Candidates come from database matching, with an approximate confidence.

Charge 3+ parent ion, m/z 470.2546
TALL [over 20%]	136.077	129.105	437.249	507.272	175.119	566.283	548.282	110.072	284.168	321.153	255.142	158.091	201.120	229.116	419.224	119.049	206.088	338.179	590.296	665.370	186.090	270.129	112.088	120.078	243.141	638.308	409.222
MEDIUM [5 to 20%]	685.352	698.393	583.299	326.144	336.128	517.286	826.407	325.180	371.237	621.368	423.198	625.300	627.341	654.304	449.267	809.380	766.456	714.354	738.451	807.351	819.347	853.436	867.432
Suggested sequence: ANKLESTVEVYR (0.99)
Modified residues: none; Precursor error: +4.4 ppm; Explained intensity: 36%; Neutral mass: 1407.742 Da
Fragment assignments:
m/z 136.08: imm. Y
m/z 437.25: y3
m/z 175.12: y1
m/z 566.28: y4
m/z 548.28: y9 2+
m/z 321.15: y2-NH3
m/z 158.09: a2
m/z 338.18: y2
m/z 665.37: y5
m/z 186.09: b2
m/z 112.09: imm. R-NH3
m/z 853.44: y7

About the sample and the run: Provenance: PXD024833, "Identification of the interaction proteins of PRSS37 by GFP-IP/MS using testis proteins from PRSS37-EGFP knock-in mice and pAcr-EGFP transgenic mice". The specimen is from Mus musculus. Sample conditions: material: testis; genotype: PRSS37-EGFP knock-in heterozygous; extract: anti-GFP immunoprecipitation. Protein digestion was performed with trypsin. Instrument of acquisition: TripleTOF 5600.